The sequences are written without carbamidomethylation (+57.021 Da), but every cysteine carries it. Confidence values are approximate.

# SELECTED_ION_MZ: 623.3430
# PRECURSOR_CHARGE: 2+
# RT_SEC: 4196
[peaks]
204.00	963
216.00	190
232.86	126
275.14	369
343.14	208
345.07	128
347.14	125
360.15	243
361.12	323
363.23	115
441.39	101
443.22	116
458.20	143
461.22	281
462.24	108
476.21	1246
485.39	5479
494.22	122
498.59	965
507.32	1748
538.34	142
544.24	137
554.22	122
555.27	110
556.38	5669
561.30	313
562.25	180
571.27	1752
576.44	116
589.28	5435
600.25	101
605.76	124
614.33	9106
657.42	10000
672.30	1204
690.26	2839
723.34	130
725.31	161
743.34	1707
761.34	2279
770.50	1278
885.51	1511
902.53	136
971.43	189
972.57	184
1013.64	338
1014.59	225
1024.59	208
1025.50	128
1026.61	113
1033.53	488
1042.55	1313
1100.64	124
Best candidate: MTQDITAPLAGK (confidence 99%)
Chemical formula: C53H92N14O18S
Share of listed intensity explained: 92%
Backbone bonds with an ion: 8 of 11
From protein: Biotin/lipoyl attachment domain-containing protein (dsmv_1459, S7V8L3)
Location: 1-12
Species: Desulfococcus multivorans
Precursor neutral mass: 1244.671 Da
Fragment matches: y2 (204.00), y3 (275.14), y5 (485.39), y6 (556.38), y7 (657.42), y8 (770.50), y9 (885.51), y10 (1013.64), y10 2+ (507.32), b3 (361.12), b4 (476.21), b5 (589.28), b6 (690.26), b7 (761.34), b10 (1042.55), y10-H2O 2+ (498.59), b3-H2O (343.14), b5-H2O (571.27), b6-H2O (672.30), b7-H2O (743.34), b10-H2O (1024.59), a5 (561.30), p-H2O 2+ (614.33)

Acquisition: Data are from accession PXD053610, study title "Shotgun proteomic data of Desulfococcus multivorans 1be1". organism=Desulfococcus multivorans DSM 2059. Proteogenomic study of how Desulfobacteraceae sulfate-reducing bacteria achieve nutritional versatility. Desulfococcus multivorans 1be1 was grown on many single substrates (17 conditions), and whole-cell soluble proteomes from three biological replicates per substrate were profiled by shotgun LC-MS/MS to find substrate-specific and constitutive proteins. Cell pellets lysed in urea/thiourea buffer, reduced (DTT), alkylated (iodoacetamide), trypsin in-solution digest; nanoLC trap-column with 25 cm C18, 240-min gradient; captive spray ESI, amaZon speed ETD ion trap, positive mode, top-20 MS/MS. Experimental condition: strain: 1be1 (DSM 2059); material: cells; extract: whole-cell lysate, tryptic digest (soluble proteins, shotgun). Proteins were digested with trypsin. Mass spectrometer: Bruker Daltonics amaZon series. Fragments were measured at unit resolution, so match them within 0.5 m/z.